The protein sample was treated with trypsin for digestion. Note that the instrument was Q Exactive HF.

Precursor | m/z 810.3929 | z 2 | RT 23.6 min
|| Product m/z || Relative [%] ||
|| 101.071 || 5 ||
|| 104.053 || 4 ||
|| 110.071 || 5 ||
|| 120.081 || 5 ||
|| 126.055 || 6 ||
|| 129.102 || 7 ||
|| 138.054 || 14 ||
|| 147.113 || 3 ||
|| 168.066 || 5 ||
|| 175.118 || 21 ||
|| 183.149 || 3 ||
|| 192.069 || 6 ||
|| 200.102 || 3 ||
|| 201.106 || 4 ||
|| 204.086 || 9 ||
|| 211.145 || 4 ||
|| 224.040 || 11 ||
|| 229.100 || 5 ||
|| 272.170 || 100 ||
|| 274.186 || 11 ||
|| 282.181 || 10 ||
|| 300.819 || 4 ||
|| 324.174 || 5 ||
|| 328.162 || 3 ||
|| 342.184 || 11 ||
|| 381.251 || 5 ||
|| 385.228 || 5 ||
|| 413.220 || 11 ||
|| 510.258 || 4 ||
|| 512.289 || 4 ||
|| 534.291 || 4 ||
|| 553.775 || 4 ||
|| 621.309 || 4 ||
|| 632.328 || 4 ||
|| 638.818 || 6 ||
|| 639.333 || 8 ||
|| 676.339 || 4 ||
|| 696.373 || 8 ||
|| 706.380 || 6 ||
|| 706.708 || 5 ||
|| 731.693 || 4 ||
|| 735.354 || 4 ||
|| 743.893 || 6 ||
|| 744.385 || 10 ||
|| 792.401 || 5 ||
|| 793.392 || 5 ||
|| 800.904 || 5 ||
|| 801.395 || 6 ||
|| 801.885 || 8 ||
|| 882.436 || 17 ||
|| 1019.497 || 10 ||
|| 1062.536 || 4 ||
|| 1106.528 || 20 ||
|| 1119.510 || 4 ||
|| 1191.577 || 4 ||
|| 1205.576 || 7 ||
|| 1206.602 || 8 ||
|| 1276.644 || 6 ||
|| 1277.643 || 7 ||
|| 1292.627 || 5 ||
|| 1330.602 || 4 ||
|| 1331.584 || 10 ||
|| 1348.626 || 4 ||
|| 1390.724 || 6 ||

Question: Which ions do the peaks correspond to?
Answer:
m/z 175.118: y1
m/z 272.170: y2
m/z 621.309: y5
m/z 735.354: y6
m/z 1062.536: y9
m/z 1191.577: y10
m/z 1292.627: y11
m/z 200.102: b2
m/z 328.162: b3
m/z 1348.626: b12
m/z 1119.510: b10-NH3
m/z 1330.602: b12-H2O
m/z 1331.584: b12-NH3
m/z 101.071: a1
m/z 801.395: p-H2O^2
m/z 801.885: p-NH3^2
m/z 110.071: H immonium

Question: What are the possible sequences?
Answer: QAQTEDVLNHPDPR
Confidence: 95%
Likely interfering peptide: MPIAVSHGEGHVEVR, charge 2, m/z 809.41; its peaks: b2 229.100, y2 274.186, b3 342.184, b4 413.220, b5 512.289, y9 1019.497, y10 1106.528, y12 1276.644